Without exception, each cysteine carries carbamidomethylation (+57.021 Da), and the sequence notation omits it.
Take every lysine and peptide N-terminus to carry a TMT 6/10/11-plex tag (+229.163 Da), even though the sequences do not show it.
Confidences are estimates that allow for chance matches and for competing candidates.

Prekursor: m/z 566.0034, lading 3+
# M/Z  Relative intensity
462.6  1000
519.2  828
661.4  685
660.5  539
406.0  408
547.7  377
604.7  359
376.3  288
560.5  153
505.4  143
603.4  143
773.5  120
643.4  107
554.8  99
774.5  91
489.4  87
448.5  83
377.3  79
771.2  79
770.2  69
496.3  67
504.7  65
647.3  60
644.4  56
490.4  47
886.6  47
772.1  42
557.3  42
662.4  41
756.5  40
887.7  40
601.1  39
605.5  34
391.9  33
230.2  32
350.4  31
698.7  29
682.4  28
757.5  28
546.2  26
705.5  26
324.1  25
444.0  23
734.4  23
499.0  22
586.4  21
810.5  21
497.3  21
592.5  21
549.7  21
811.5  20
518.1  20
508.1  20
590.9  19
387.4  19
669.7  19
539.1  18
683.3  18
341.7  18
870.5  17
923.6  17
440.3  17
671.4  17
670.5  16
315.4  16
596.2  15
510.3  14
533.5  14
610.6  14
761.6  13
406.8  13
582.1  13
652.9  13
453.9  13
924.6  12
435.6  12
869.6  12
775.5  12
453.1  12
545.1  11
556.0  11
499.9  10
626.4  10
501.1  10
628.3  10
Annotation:
  376.3 y1
  489.4 y2
  603.4 y3
  660.5 y4
  773.5 y5
  886.6 y6
  444.0 y6²⁺
  496.3 b2
  682.4 b3
  810.5 b4
  406.0 b4²⁺
  462.6 b5²⁺
  519.2 b6²⁺
  547.7 b7²⁺
  604.7 b8²⁺
  586.4 y3-NH3
  643.4 y4-NH3
  756.5 y5-NH3
  377.3 y1 isotope
  497.3 b2 isotope
  644.4 y4-NH3 isotope
Peptide matches:
1. EHWQLLGNLK (confident)
PTMs: only the fixed ones | Elemental formula: C73[13C]8H128N18[15N]2O19 | Precursor mass error: +0.6 ppm | Protein match: Run domain Beclin-1-interacting and cysteine-rich domain-containing protein (RUBCN, Q92622) | Order taken from the database: E1-H2

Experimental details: The sample was obtained from Homo sapiens. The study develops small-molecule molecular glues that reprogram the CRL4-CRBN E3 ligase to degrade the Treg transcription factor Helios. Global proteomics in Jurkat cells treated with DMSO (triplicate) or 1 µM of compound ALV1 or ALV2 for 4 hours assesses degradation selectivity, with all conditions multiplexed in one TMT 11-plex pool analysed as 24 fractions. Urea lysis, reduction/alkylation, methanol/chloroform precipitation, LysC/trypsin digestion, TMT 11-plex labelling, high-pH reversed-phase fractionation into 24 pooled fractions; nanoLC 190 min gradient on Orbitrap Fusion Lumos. The sample: run type: fraction series; strain: Jurkat; material: cells; health: T-cell acute lymphoblastic leukemia cell line; time: 4 hours; tmt channels: vehicle (DMSO) x3, ALV1 1 µM, ALV2 1 µM; fraction: 10. Protease used: trypsin. Fragment spectra were generated by CID and measured on Orbitrap Fusion Lumos. Low-resolution MS/MS; allow 0.5 m/z on fragment masses.